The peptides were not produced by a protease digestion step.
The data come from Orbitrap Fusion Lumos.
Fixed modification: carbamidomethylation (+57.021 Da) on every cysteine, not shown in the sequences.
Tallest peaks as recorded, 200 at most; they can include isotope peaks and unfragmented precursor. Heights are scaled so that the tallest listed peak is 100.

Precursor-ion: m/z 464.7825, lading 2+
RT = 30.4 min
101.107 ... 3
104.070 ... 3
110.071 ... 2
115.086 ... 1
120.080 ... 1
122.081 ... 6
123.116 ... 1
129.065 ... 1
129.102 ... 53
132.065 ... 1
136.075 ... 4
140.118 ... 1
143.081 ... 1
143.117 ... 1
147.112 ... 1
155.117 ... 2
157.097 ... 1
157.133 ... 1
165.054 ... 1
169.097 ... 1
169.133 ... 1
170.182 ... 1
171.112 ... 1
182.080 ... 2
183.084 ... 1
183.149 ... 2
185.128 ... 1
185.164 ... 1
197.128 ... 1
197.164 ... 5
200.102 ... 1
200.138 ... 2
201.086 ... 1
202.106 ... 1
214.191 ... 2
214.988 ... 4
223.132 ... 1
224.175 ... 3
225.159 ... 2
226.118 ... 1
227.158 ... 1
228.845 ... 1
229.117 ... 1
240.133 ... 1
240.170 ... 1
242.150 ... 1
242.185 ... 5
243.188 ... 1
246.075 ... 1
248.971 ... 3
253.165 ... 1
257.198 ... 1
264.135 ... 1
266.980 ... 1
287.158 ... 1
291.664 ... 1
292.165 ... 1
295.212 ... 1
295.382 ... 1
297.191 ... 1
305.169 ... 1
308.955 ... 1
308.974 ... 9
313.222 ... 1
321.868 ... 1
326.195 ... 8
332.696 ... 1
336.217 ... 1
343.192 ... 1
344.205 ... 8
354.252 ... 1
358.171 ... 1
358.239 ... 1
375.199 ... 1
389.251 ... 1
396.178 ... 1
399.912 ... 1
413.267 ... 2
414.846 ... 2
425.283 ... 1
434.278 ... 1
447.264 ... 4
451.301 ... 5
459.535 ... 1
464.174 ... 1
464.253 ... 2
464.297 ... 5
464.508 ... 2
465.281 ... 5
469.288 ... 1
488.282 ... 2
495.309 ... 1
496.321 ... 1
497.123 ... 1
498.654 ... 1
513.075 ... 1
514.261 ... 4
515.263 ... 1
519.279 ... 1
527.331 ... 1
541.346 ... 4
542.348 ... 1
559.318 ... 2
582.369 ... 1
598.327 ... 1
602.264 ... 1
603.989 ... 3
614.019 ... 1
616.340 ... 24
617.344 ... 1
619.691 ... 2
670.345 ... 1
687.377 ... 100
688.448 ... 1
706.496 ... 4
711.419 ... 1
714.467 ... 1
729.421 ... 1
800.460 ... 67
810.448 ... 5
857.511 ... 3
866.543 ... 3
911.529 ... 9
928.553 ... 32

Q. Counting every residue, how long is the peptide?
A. Length: 9 residues.

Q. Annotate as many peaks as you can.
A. 687.377 y7, 800.460 y8, 928.553 precursor, 616.340 y6, 242.185 b2, 224.175 b2-H2O, 101.107 a1, 225.159 b2-NH3, 559.318 y5, 488.282 y4, 214.191 a2, 598.327 y6-H2O, 313.222 b3, 295.212 b3-H2O, 358.171 y3-NH3, 670.345 y7-NH3, 185.128 internal LA, 157.133 internal LA-CO, 375.199 y3, 200.102 internal AGA, 201.086 y2-H2O, 242.150 internal LAG, 129.065 internal AG, 243.188 b2 iso1, 617.344 y6 iso1

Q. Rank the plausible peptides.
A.
- KLAGALREA, 98%

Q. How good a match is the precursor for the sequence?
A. Using the theoretical m/z of 464.7824, one obtains an error of +0.3 ppm.

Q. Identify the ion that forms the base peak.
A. m/z 687.377 is due to y7, that is, the last 7 residues (AGALREA), charge 1+.